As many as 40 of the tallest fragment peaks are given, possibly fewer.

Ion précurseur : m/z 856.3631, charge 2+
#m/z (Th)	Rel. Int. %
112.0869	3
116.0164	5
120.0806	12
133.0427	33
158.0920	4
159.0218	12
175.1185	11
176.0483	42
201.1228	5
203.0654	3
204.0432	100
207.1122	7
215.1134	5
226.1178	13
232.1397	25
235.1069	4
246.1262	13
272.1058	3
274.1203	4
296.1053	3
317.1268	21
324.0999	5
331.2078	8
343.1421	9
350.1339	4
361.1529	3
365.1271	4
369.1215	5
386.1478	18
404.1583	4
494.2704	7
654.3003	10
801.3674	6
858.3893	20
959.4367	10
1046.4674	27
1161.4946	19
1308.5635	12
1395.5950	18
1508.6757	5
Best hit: [Carbamyl]-C[Carbamidomethyl]ISFDSTGFC[Carbamidomethyl]YVGR [0.90]
Modifications: carbamylation on the N-terminus, carbamidomethylation on C1 and carbamidomethylation on C10
Elemental formula: C73H106N20O24S2
Backbone bonds with an ion: 13 of 13
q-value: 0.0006
Labelled peaks:
m/z 112.0869: imm(R-NH3)
m/z 120.0806: imm(F)
m/z 133.0427: imm(C(cam))
m/z 158.0920: y1-NH3
m/z 175.1185: y1
m/z 176.0483: a1
m/z 201.1228: int(IS)
m/z 203.0654: int(DS)
m/z 204.0432: b1
m/z 207.1122: int(SF-CO)
m/z 215.1134: y2-NH3
m/z 232.1397: y2
m/z 235.1069: int(SF)
m/z 296.1053: int(C[Carbamidomethyl]Y-CO)
m/z 317.1268: b2
m/z 324.0999: int(C[Carbamidomethyl]Y)
m/z 331.2078: y3
m/z 350.1339: int(SFD)
m/z 365.1271: int(GFC[Carbamidomethyl])
m/z 386.1478: b3-H2O
m/z 404.1583: b3
m/z 494.2704: y4
m/z 654.3003: y5
m/z 801.3674: y6
m/z 858.3893: y7
m/z 959.4367: y8
m/z 1046.4674: y9
m/z 1161.4946: y10
m/z 1308.5635: y11
m/z 1395.5950: y12
m/z 1508.6757: y13

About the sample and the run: In terms of species, the sample is from Rattus norvegicus. Protein cleavage by trypsin.